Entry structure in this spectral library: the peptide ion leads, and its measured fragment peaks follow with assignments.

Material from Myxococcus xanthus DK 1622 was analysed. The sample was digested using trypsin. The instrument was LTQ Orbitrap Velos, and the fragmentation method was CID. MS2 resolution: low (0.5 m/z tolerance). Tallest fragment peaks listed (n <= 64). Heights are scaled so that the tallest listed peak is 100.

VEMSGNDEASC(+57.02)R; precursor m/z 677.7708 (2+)
201.06 10 a2
229.22 21 b2
258.13 11
259.15 7
269.97 8
276.15 8
289.24 7
330.24 7
360.20 12 b3
383.20 7
384.14 7
390.23 11
396.25 7
413.22 7
422.24 29 y3
447.30 8 b4
459.31 8
476.22 23 a5 or y4-NH3
477.45 41
485.23 8
493.18 18 y4
494.44 7
495.24 12
504.28 10 b5
512.33 9
513.28 18
515.30 9
531.24 15
532.29 8
544.28 10
554.58 7
555.41 10
564.00 62 y10^2+
572.27 9
614.35 8
616.29 8
617.20 7
618.21 9 b6
622.33 20 y5
623.44 13
628.49 9 y11^2+
631.90 13
633.36 47
634.36 26
641.40 10
642.29 10
647.49 8
648.29 12
650.13 7
655.14 11
655.99 7
659.36 100
660.29 89
661.43 20
668.69 15 prec-H2O^2+
669.78 7
737.23 11 y6
851.49 10 y7
908.40 30 y8
909.35 8 y8 M+1
995.40 41 y9
996.58 20 y9 M+1
1126.44 37 y10
1127.43 14 y10 M+1
Posterior probability: 99%

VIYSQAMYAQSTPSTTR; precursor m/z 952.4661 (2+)
377.43 4
379.25 4
465.21 4
561.33 100 y5
562.28 19 y5 M+1
618.45 4
644.33 4
662.39 45 y6 or b6
663.32 13
713.36 12
738.45 4
741.74 6
749.37 33 y7
750.50 14 y7 M+1
766.18 6
775.39 8 b7-H2O
793.42 14 b7
794.61 6 b7 M+1
815.34 4
825.54 4
838.57 6
846.62 5 y15^2+
859.53 6 y8-H2O
860.63 5
863.60 4
865.46 4
877.45 36 y8
878.52 13 y8 M+1
904.71 9
905.56 4
908.47 9
909.48 5
910.57 5
912.52 4
913.51 4
921.63 5
922.62 5
930.47 8 y9-H2O
931.52 9 y9-NH3
934.62 56
935.58 19
936.45 10
1010.53 4 b9-NH3
1027.51 23 b9
1028.58 6 b9 M+1
1094.62 4 y10-NH3
1111.61 34 y10
1112.55 19 y10 M+1
1155.50 23 b10
1156.56 12 b10 M+1
1197.57 4
1224.49 9
1225.77 7
1242.64 35 y11
1243.63 14 y11 M+1
1244.60 7
1307.47 9
1313.53 12 y12
1314.84 4
1325.64 24 b12-H2O
1326.66 19
1327.88 4
1343.66 13 b12
1344.63 9 b12 M+1
Posterior probability: 99%

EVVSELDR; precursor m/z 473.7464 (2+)
175.02 6
185.10 4
187.25 3
199.09 4
201.11 3 a2
215.25 3
227.15 3
229.09 6 b2
230.08 5
248.14 20
282.16 5
290.25 9 y2
310.14 13 b3-H2O or y5^2+
315.17 3
328.21 6 b3
343.03 4
357.20 3
359.47 26
361.32 3
366.32 4
369.21 3
375.20 4
380.43 3
385.56 6
387.20 3
397.19 5 b4-H2O
400.43 3
403.20 18 y3
408.63 10
415.36 3
416.40 5
417.18 5
419.95 4
428.34 3
429.31 4
430.20 4
438.24 4
439.20 4
443.05 3
445.22 4
446.20 5
451.83 4
455.35 15
456.22 26
457.29 11
463.42 10
464.39 100 prec-H2O^2+
508.29 8
526.25 7 b5-H2O
532.29 14 y4
553.64 4
601.63 7
619.33 33 y5
620.40 5 y5 M+1
629.37 6
639.37 5 b6-H2O
695.45 6
705.38 4
717.45 3
718.45 12 y6
731.49 8
732.44 5
733.39 3
761.44 6
Posterior probability: 99%